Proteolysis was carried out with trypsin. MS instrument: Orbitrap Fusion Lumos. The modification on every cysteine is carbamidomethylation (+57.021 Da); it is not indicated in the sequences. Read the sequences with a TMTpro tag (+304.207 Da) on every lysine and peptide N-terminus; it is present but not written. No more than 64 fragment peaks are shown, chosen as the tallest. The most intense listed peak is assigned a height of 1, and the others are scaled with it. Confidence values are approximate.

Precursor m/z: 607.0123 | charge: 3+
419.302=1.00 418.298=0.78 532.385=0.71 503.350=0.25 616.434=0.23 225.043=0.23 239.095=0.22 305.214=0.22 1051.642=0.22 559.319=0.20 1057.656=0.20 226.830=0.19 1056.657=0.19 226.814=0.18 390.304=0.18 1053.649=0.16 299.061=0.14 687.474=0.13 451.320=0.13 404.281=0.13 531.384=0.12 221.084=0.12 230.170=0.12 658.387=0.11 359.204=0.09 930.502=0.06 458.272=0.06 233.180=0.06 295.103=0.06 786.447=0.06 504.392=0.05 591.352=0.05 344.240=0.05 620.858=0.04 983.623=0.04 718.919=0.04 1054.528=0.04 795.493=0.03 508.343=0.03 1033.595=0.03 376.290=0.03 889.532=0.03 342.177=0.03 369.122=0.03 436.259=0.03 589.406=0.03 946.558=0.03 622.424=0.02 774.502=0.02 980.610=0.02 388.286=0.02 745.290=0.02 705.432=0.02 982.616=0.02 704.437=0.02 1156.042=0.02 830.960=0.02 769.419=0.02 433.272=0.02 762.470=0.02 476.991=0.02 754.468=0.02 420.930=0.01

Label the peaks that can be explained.
m/z 305.214: intact tag
m/z 342.177: y3-17
m/z 359.204: y3
m/z 376.290: a1
m/z 404.281: b1
m/z 458.272: y4
m/z 503.350: b2
m/z 559.319: y5
m/z 616.434: b3
m/z 658.387: y6
m/z 687.474: b4
m/z 769.419: y7-17
m/z 774.502: b5
m/z 786.447: y7
m/z 889.532: b6
m/z 930.502: y9
m/z 946.558: b7
m/z 1033.595: b8

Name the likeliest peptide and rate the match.
VVLASN[Deamidated]GSQVTVSPR [0.99]